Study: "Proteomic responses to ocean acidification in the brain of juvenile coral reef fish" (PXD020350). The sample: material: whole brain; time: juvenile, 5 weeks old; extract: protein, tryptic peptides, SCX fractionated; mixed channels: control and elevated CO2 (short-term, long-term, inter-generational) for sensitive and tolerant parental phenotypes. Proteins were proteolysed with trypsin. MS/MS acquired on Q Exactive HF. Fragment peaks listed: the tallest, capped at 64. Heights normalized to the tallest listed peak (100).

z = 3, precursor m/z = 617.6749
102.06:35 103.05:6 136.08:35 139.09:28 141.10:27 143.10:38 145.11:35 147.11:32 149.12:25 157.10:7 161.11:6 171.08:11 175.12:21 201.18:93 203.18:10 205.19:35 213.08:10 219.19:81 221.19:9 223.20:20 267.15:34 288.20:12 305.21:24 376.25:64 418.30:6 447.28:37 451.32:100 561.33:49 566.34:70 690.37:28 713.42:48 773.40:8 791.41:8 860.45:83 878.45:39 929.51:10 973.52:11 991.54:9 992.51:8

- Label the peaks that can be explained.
  451.32 is y1, 566.34 is y2, 713.42 is y3, 376.25 is b1, 447.28 is b2, 561.33 is b3, 690.37 is b4, 791.41 is b5, 878.45 is b6, 991.54 is b7, 773.40 is b5-H2O, 860.45 is b6-H2O, 973.52 is b7-H2O, 102.06 is E immonium, 305.21 is intact tag

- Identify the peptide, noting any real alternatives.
  * (itraq8)-AANETSIFFDK(itraq8)	secure

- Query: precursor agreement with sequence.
  The error is -0.4 ppm relative to the theoretical m/z of 617.6751.